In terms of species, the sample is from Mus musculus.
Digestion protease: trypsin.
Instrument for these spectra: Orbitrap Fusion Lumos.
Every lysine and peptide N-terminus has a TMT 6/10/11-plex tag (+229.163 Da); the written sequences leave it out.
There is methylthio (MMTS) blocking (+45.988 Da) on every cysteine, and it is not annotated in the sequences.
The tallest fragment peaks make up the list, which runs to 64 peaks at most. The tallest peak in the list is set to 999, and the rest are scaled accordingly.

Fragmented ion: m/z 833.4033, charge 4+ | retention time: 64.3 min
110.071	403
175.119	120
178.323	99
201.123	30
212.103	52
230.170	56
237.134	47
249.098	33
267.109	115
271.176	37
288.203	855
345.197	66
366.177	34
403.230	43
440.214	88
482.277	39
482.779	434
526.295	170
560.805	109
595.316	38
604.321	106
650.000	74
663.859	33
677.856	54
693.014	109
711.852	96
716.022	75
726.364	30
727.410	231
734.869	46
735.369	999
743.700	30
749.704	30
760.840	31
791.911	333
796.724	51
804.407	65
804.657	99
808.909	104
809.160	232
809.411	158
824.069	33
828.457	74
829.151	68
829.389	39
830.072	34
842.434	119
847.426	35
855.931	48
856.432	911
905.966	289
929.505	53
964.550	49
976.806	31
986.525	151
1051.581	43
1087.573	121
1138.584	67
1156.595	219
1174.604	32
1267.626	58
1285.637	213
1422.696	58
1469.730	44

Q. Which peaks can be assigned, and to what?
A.
288.203,y2
482.779,b4^2
110.071,H immonium
727.410,y6
1156.595,y11-H2O
1285.637,y12-H2O
526.295,b5^2
986.525,y9
1087.573,y10
175.119,y1
267.109,int(HE)
711.852,y13-H2O^2
440.214,int(PNID)
828.457,y7
829.151,precursor-NH3^4
345.197,b1
1422.696,y13-H2O
230.170,cleaved tag
929.505,y8
212.103,int(PN)
964.550,b4
237.134,int(VH)
1051.581,b5
403.230,y3
271.176,y2-NH3
366.177,int(EVH)
249.098,int(HE-H2O)
1174.604,y11
976.806,b22^3

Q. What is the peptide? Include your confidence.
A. DKFDSCSFDLEVHESTGTTPNIDIR
Probability: 99%

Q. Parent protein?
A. Myosin-binding protein C, slow-type (Mybpc1, A0A571BEN1), residues 135 to 159.

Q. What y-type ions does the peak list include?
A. y1, y2, y3, y6, y7, y8, y9, y10 and y11.